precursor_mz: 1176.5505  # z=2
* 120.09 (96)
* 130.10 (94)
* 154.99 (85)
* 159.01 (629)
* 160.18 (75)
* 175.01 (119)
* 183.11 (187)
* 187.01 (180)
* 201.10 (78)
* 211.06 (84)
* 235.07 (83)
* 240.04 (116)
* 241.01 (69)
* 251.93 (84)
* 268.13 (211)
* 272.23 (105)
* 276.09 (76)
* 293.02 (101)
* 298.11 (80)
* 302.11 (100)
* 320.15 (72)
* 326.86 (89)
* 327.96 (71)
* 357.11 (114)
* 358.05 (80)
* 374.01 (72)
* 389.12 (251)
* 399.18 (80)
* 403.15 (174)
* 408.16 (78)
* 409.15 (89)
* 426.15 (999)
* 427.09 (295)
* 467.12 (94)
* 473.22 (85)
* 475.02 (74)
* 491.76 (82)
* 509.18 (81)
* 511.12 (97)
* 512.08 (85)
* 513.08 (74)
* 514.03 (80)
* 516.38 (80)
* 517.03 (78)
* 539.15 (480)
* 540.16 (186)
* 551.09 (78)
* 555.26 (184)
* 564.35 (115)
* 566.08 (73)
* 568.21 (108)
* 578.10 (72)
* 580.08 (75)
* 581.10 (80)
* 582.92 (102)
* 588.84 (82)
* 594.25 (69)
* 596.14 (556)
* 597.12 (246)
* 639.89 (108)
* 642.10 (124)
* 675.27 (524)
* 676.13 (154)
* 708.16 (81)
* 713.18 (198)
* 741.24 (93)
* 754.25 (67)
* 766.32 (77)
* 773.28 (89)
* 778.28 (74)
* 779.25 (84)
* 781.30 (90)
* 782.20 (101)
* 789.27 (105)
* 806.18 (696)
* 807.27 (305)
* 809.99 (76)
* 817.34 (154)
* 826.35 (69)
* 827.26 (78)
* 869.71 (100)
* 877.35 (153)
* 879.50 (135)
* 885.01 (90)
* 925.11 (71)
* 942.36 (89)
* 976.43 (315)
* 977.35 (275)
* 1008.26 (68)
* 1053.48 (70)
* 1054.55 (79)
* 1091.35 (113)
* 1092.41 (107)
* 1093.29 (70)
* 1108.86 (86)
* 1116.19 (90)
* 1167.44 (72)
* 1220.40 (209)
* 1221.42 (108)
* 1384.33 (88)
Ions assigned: y1 +R (175.01); y2 +T (276.09); y3 +I (389.12); y6 +GND (675.27); y7 +M (806.18); y9 +GI (976.43); y10 +D (1091.35); y11 +E (1220.40); b2 +[-17.0265]-QQ (240.04); b3 +W (426.15); b4 +L (539.15); b5 +G (596.14); b3-H2O (408.16); b5-H2O (578.10); a4 (511.12); a5 (568.21); a7 (778.28); b7-NH3 or y7-NH3 (789.27); p-H2O++ (1167.44); immonium W (159.01); b3 13C (427.09); b4 13C (540.16); b5 13C (597.12); y7 13C (807.27); y11 13C (1221.42)
Best match: [-17.0265]-QQWLGPIYYEDGIMGNDITR (0.99)
Theoretical neutral mass: 2351.0892 Da
Stretches of unproven order: Q1-Q2, P6-Y9, G12-I13, G15-D17

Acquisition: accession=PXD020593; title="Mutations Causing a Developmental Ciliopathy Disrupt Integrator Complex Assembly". The study covers Drosophila melanogaster and Homo sapiens. The sample: strain: S2. Peptides were generated by digestion with trypsin. Run on Orbitrap Fusion. Expect fragment mass errors of up to 0.5 m/z.